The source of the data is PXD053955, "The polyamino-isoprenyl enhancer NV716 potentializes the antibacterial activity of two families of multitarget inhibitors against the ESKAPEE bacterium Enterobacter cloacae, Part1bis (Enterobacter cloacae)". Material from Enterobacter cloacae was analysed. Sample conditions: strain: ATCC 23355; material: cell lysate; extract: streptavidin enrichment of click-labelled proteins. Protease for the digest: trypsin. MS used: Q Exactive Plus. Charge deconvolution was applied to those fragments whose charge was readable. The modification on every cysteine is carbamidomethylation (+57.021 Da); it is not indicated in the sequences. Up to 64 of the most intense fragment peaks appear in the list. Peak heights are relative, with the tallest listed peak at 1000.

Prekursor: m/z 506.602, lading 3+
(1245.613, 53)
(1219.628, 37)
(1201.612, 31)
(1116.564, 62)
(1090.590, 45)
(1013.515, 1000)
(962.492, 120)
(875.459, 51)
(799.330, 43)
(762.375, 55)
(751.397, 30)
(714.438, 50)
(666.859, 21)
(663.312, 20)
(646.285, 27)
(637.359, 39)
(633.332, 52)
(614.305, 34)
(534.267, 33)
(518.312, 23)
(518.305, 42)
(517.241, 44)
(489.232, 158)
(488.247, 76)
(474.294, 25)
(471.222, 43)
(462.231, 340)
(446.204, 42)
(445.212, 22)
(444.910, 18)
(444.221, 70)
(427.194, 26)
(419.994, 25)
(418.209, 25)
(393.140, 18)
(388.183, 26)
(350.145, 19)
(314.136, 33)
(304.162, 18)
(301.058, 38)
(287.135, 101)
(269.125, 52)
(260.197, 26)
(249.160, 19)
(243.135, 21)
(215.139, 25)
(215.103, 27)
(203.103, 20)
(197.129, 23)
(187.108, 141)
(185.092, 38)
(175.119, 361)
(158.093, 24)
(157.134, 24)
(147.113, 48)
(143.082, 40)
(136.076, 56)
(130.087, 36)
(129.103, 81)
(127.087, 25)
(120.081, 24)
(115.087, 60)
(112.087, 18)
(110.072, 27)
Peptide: unknown
Observed mass: 1516.784 Da